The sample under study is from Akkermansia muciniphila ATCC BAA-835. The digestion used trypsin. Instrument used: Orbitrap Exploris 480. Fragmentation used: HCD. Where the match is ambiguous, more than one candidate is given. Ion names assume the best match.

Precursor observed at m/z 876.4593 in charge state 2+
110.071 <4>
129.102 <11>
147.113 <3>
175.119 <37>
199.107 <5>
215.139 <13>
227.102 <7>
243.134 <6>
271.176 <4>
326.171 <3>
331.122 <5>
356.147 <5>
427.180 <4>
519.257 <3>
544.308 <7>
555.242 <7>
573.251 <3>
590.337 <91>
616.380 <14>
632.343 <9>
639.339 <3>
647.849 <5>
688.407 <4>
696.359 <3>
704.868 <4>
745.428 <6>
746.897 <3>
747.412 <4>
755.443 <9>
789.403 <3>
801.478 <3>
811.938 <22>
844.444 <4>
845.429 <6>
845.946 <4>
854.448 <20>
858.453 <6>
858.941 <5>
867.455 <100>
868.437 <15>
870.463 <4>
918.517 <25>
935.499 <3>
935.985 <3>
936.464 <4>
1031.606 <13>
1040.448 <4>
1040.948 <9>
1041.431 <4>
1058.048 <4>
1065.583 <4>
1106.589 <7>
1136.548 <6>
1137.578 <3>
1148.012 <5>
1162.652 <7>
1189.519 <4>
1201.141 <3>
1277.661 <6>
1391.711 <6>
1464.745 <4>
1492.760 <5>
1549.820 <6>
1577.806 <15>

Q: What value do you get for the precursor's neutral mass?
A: Take the m/z, subtract 1.00728, multiply what remains by 2, and you get 1750.904 Da.

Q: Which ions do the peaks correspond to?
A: 175.12: y1; 616.38: y6; 590.34: y10++; 647.85: y11++; 704.87: y12++; 811.94: y14++; 243.13: b2; 573.25: b5; 1136.55: b9; 1577.81: b14; 789.40: b14++; 271.18: y2-NH3; 918.52: y8-NH3; 1031.61: y9-NH3; 1277.66: y11-NH3; 639.34: y11-NH3++; 1391.71: y12-NH3; 696.36: y12-NH3++; 1492.76: y13-NH3; 326.17: b3-H2O; 555.24: b5-H2O; 215.14: a2; 867.46: p-H2O++

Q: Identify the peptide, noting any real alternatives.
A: ELTNDMIYRGGTLLR
Confidence: 0.99

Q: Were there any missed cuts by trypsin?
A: Missed cleavage count: 1; located after R9.

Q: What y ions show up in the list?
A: y1, y6, y10, y11, y12 and y14.